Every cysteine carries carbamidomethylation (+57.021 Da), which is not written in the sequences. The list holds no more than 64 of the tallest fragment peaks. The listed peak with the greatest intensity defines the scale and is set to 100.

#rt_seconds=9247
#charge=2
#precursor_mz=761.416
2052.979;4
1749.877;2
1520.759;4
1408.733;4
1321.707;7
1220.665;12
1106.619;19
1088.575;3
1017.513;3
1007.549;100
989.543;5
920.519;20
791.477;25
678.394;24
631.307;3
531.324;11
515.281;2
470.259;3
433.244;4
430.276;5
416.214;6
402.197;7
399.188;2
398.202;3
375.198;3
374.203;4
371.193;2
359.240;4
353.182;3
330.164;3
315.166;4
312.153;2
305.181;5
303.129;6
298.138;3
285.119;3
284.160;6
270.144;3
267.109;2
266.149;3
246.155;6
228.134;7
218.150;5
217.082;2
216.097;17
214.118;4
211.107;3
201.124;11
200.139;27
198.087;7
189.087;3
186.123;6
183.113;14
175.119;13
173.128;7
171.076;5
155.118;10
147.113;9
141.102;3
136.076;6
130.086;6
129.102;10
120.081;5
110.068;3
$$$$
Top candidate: ISTNVSELFTAIAR
Match probability: 0.99
Alternatives: none close
PTMs: none
Matched intensity: 74%
Cleavages seen: 13 of 13
Protein's organism: Schistosoma mansoni
Measured neutral mass: 1520.817 Da
Labelled peaks: {"120.08": "imm F", "171.08": "int. ST-H2O", "173.13": "a2", "175.12": "y1", "183.11": "b2-H2O", "186.12": "int. NV-CO", "189.09": "int. ST", "198.09": "int. TN-H2O", "201.12": "b2", "214.12": "int. NV", "216.10": "int. TN", "217.08": "int. SE", "246.16": "y2", "284.16": "b3-H2O", "285.12": "int. STN-H2O", "303.13": "int. STN", "312.15": "int. SEL-H2O", "315.17": "int. TNV", "330.16": "int. SEL", "359.24": "y3", "398.20": "b4-H2O", "399.19": "b4-NH3", "402.20": "int. STNV", "416.21": "b4", "430.28": "y4", "433.24": "int. LFTA", "515.28": "b5", "531.32": "y5", "678.39": "y6", "791.48": "y7", "920.52": "y8", "989.54": "y9-H2O", "1007.55": "y9", "1106.62": "y10", "1220.67": "y11", "1321.71": "y12", "1408.73": "y13"}

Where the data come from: The sample derives from Schistosoma mansoni. Conditions of this sample: material: male posterior third (back end); time: adult, 45 days after mouse infection; sex: male. The protease here was trypsin.